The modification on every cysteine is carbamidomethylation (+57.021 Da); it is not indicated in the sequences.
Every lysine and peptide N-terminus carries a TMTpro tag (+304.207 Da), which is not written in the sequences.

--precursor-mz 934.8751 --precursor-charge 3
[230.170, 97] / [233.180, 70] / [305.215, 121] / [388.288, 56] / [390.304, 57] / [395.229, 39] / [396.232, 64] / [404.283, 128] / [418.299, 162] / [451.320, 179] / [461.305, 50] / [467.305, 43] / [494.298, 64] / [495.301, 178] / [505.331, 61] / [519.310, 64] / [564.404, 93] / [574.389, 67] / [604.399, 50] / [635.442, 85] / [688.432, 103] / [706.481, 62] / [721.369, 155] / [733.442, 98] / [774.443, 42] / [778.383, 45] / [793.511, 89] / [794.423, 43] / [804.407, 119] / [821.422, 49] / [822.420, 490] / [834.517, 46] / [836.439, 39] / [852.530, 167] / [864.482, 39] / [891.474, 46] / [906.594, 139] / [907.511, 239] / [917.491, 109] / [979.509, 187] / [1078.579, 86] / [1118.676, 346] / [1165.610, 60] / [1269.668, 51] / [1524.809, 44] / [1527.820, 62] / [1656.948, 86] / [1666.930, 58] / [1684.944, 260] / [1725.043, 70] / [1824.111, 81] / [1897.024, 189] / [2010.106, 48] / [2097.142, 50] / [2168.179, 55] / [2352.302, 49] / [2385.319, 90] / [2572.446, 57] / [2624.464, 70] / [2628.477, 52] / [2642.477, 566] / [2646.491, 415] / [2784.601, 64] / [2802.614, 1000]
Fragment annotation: 305.215 whole tag; 390.304 a1; 418.299 b1; 451.320 y1; 505.331 b2; 564.404 y2; 604.399 b3; 635.442 y3; 706.481 y4; 733.442 b4; 793.511 y5; 864.482 b5; 906.594 y6; 979.509 b6; 1078.579 b7; 1118.676 y8; 1165.610 b8; 1656.948 a10; 1666.930 b10-H2O; 1684.944 b10; 1725.043 y11; 1824.111 y12; 1897.024 b12; 2010.106 b13; 2097.142 b14; 2168.179 b15; 2352.302 b17; 2385.319 y17; 2802.614 parent
Interpretation: ISVEMDVSSKPDLSAALK
Confidence: near certain
Modifications: only the fixed ones
Theoretical neutral mass: 2801.6030 Da
Share of listed intensity explained: 50%
Backbone bonds with an ion: 15 of 17
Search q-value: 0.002
Source protein: Neurofilament light polypeptide (Nefl, P19527)
Residues: 243-260
Species: Rattus norvegicus
Termini: one end was not made by the enzyme
Order taken from the database: S9-K10, P11-D12

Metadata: Source species: Rattus norvegicus. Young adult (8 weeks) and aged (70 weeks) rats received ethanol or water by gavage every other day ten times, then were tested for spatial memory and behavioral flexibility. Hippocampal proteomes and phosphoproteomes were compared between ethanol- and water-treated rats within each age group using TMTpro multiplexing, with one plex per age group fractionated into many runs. Sample details: material: hippocampus; time: aged (70 weeks old at start); tmt mix: ethanol gavage and water gavage rats; fraction: 9. Protein digestion was performed with trypsin. Instrument = Q Exactive HF.